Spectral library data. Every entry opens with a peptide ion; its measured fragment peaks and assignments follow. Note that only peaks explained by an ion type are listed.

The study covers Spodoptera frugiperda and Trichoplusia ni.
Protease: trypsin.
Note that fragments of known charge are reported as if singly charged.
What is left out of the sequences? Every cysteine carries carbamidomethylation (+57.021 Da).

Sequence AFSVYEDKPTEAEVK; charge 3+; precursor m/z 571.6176
120.081/58 [imm(F)]
129.103/18 [y1-18]
130.086/5 [y1-17]
136.076/24 [imm(Y)]
147.113/18 [y1]
159.113/22 [int. SV-28]
187.108/11 [int. SV]
191.118/79 [a2]
207.113/2 [int. FS-28]
219.113/23 [b2]
235.109/2 [int. FS]
244.130/9 [int. DK]
246.182/20 [y2]
265.119/6 [int. YE-28]
288.135/14 [b3-18]
293.114/9 [int. YE]
306.146/10 [b3]
328.152/2 [int. PTE]
350.172/6 [int. SVY]
387.207/7 [y7^2+]
408.140/9 [int. YED]
446.263/6 [y4]
451.256/4 [y8^2+]
528.231/5 [int. PTEAE]
575.304/2 [y5]
627.301/6 [int. PTEAEV]
645.816/5 [y11-18^2+]
676.359/5 [y6]
738.863/3 [y13-18^2+]
755.396/2 [y7-18]
773.405/76 [y7]
901.502/12 [y8]
999.505/2 [y9-17]
1016.534/28 [y9]
1127.566/13 [y10-18]
1145.574/22 [y10]
1249.569/13 [b11-18]
1308.631/100 [y11]
1407.706/24 [y12]
1494.735/98 [y13]
1641.814/11 [y14]
Assignment confidence: 99%

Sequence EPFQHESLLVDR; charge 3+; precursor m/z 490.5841
120.081/38 [imm(F)]
158.092/6 [y1-17]
175.119/63 [y1]
199.110/6 [a2]
209.093/21 [b2-18]
227.104/4 [b2]
273.123/6 [y2-17]
290.147/21 [y2]
389.214/93 [y3]
502.298/100 [y4]
615.381/16 [y5]
621.281/7 [b5-18]
622.328/6 [y10^2+]
702.413/26 [y6]
750.325/21 [b6-18]
813.445/7 [y7-18]
831.459/24 [y7]
837.349/49 [b7-18]
950.440/19 [b8-18]
968.519/28 [y8]
1078.566/15 [y9-18]
Assignment confidence: 99%

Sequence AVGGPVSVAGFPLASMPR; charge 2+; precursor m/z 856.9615
143.118/3 [a2]
212.103/5 [int. GGP]
272.170/4 [y2]
285.156/3 [b4]
311.171/5 [int. VGGP]
382.208/48 [b5]
490.241/4 [y4]
550.295/4 [b7-18]
771.419/44 [y7]
918.489/12 [y8]
975.509/57 [y9]
1046.544/100 [y10]
1145.613/26 [y11]
1232.639/70 [y12]
1428.764/10 [y14]
Assignment confidence: 99%

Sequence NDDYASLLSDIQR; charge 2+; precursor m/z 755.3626
136.076/11 [imm(Y)]
175.119/26 [y1]
202.083/9 [a2]
230.077/45 [b2]
328.080/7 [b3-17]
345.105/43 [b3]
416.264/28 [y3]
531.287/8 [y4]
618.322/36 [y5]
731.401/56 [y6]
844.488/37 [y7]
931.521/91 [y8]
1002.553/100 [y9]
1165.616/42 [y10]
1280.646/23 [y11]
Assignment confidence: 99%